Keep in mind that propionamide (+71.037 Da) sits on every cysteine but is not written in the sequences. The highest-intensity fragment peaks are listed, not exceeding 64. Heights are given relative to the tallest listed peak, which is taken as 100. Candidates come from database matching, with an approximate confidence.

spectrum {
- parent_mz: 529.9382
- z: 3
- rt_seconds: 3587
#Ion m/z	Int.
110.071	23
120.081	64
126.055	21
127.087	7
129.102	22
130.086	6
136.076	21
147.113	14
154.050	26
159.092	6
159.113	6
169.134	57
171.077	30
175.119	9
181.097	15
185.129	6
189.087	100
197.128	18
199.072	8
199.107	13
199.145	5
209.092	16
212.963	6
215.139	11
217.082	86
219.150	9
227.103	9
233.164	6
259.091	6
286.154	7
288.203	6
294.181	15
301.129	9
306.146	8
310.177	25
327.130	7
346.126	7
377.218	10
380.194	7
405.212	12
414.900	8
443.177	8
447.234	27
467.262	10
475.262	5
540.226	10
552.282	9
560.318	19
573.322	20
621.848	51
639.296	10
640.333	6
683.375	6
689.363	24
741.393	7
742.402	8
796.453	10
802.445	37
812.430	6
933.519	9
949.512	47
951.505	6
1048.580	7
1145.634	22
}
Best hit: SEEPPVFLEIHYK
Confidence: confident
PTMs: none
Chemical formula: C75H110N16O22
Calculated monoisotopic mass: 1586.7981 Da
Precursor error: -3.3 ppm
Intensity explained: 74%
Cleavages seen: 11 of 12
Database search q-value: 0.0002
From protein: Cytosol aminopeptidase (LAP3, P00727)
Location: 255-267
Termini: one end was not made by the enzyme
Stretches of unproven order: S1-E2
Explained peaks:
m/z 110.071: imm H
m/z 120.081: imm F
m/z 129.102: y1-H2O
m/z 130.086: y1-NH3
m/z 136.076: imm Y
m/z 147.113: y1
m/z 169.134: internal PV-CO
m/z 189.087: a2
m/z 197.128: internal PV
m/z 199.072: b2-H2O
m/z 199.107: internal EP-CO
m/z 209.092: internal EP-H2O
m/z 217.082: b2
m/z 227.103: internal EP
m/z 259.091: internal EE
m/z 294.181: internal PPV
m/z 301.129: internal HY
m/z 310.177: y2
m/z 346.126: b3
m/z 380.194: internal EIH
m/z 414.900: y10³⁺
m/z 443.177: b4
m/z 447.234: y3
m/z 475.262: y7²⁺
m/z 540.226: b5
m/z 560.318: y4
m/z 573.322: y9²⁺
m/z 621.848: y10²⁺
m/z 639.296: b6
m/z 683.375: internal PPVFLE
m/z 689.363: y5
m/z 802.445: y6
m/z 949.512: y7
m/z 1048.580: y8
m/z 1145.634: y9

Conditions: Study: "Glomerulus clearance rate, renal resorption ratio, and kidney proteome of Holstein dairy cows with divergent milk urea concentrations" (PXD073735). The sample is from Bos taurus. Conditions of this sample: strain: German Holstein; material: kidney cortex and medulla; medium: total mixed ration, 15% crude protein. The protease here was trypsin. The instrument used was Q Exactive HF.